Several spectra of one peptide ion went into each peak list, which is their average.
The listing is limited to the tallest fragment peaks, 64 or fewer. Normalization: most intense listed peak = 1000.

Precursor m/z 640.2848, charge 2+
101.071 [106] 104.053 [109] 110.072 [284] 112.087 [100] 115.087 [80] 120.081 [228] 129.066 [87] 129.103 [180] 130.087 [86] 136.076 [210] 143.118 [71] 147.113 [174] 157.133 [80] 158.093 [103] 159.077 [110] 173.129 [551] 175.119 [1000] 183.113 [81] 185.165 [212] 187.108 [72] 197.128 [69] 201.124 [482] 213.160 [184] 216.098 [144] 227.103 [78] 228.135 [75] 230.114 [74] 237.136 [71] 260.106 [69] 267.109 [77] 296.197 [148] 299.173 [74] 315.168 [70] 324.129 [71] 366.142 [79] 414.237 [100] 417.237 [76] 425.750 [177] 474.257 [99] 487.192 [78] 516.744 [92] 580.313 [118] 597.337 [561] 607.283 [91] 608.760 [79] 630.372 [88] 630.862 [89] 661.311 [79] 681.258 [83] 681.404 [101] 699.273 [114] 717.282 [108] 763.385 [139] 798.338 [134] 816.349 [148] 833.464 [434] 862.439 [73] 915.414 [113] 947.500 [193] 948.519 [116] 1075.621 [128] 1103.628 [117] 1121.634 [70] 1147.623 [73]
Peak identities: 267.109 is b2+ +EH, 324.129 is b3+ +G, 487.192 is b4+ +Y, 717.282 is b6+ +ET, 816.349 is b7+ +V, 915.414 is b8+ +V, 159.077 is y2-H2O+, 216.098 is y3-H2O+, 699.273 is b6-H2O+, 798.338 is b7-H2O+, 104.053 is immonium M, 110.072 is immonium H, 136.076 is immonium Y
Assignment: EHGYETVVMGAS
P(correct): 99%
Protein match: Transaldolase B (talB, P0A870)
Protein's organism: Escherichia coli
Residues the ladder does not order: E1-H2, E5-T6, M9-S12

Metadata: Organism(s): Escherichia coli. The fragmentation method was HCD.